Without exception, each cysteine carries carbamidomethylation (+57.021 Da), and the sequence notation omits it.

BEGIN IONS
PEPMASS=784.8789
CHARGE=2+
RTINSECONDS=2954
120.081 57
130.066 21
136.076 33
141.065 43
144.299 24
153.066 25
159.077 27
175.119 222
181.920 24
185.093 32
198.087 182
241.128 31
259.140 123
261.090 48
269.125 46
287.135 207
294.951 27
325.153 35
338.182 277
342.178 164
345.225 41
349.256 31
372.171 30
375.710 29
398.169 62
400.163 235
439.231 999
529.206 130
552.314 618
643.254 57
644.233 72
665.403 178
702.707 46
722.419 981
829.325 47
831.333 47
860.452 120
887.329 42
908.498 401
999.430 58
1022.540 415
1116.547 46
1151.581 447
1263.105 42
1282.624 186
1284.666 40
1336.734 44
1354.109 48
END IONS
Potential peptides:
* GTGAMENWGLITYR | firm
Chemical formula: C69H105N19O21S
Calculated mass: 1567.7453 Da
Precursor error: -1.3 ppm
Matched intensity: 85%
From protein: Glutamyl aminopeptidase (ENPEP, Q07075)
Neutral mass: 1567.743 Da
Stretches of unproven order: G1-T2, G3-A4
Peak identities: y1 at 175.12 | y2 at 338.18 | y3 at 439.23 | y4 at 552.31 | y5 at 665.40 | y6 at 722.42 | y7 at 908.50 | y8 at 1022.54 | y9 at 1151.58 | y10 at 1282.62 | b2 at 159.08 | b4 at 287.14 | b2-H2O at 141.07 | b3-H2O at 198.09 | b4-H2O at 269.13 | b5-H2O at 400.16 | b6-H2O at 529.21 | b7-H2O at 643.25 | b7-NH3 at 644.23 | b8-H2O at 829.33 | b9-NH3 at 887.33 | b10-H2O at 999.43 | a4 at 259.14 | int ME at 261.09 | immonium Y at 136.08

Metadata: Sample: Homo sapiens. The data were collected using HCD fragmentation.